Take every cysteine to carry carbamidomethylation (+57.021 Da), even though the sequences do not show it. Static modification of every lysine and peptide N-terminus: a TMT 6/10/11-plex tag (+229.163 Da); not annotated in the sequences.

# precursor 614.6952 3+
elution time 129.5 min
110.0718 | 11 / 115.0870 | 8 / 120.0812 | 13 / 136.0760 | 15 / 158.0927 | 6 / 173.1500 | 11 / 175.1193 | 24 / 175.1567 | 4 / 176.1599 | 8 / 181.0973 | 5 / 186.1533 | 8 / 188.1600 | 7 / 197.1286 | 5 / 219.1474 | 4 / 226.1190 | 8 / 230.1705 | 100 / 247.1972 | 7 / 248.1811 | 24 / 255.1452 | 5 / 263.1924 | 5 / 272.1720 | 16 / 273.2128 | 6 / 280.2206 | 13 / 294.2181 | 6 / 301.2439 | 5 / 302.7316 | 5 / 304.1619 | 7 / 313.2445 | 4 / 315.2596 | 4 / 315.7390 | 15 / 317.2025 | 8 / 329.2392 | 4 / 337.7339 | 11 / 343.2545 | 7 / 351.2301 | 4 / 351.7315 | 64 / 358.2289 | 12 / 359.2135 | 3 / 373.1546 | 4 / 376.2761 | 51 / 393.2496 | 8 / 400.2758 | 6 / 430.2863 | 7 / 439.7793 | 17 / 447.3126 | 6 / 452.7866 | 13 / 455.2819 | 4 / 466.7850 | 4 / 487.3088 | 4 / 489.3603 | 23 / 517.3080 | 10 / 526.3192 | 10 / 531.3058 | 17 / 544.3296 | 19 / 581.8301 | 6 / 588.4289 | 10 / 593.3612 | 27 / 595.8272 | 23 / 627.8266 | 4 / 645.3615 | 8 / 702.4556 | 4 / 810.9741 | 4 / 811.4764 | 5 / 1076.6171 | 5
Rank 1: KDM[+15.9949]FEEVLK (almost certain)
Modified residues: oxidation on M3 | Chemical formula: C75[13C]12H143N14[15N]3O23S | Matched intensity: 40% | Cleavages seen: 5 of 8 | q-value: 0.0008
Fragment annotation: whole tag = 230.1705, b2^2 = 351.7315, y1 = 376.2761, parent-64^3 = 593.3612, y2 = 489.3603, immonium F = 120.0812, y3 = 588.4289, b1^2 = 294.2181, y7-64 = 1076.6171, b6^2 = 627.8266, b2 = 702.4556

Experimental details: This one is from Emiliania huxleyi. Protease used: trypsin. Peptides were fragmented with HCD and the spectra were recorded on Q Exactive HF.